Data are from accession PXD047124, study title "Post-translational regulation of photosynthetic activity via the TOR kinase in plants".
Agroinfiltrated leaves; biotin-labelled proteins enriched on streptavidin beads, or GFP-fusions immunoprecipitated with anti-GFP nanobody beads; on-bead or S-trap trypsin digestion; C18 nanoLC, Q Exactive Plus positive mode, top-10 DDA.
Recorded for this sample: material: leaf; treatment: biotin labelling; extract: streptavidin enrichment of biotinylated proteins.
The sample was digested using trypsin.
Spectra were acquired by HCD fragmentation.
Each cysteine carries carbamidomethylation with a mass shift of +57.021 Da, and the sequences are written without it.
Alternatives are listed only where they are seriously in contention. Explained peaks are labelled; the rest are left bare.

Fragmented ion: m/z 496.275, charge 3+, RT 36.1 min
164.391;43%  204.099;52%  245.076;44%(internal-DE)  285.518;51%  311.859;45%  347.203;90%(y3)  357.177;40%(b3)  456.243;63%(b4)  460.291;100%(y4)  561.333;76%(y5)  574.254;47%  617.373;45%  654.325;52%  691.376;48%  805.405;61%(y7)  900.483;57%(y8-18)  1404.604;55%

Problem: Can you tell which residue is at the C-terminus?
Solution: Arginine (R).

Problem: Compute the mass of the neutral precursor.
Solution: Neutral mass = 3 × (m/z − 1.00728) = 1485.803 Da.

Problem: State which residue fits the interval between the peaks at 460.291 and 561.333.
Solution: It works out to 101.042, which fits threonine (T) (residue mass 101.048).

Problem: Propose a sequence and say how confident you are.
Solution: LENVLLDETLTAR
Probability: 0.99
Other possibilities: none in contention

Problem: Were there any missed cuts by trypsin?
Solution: Zero missed sites.

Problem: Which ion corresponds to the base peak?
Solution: m/z 460.291 is y4: the last 4 residues (LTAR), charge 1+.

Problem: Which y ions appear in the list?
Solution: y3, y4, y5 and y7.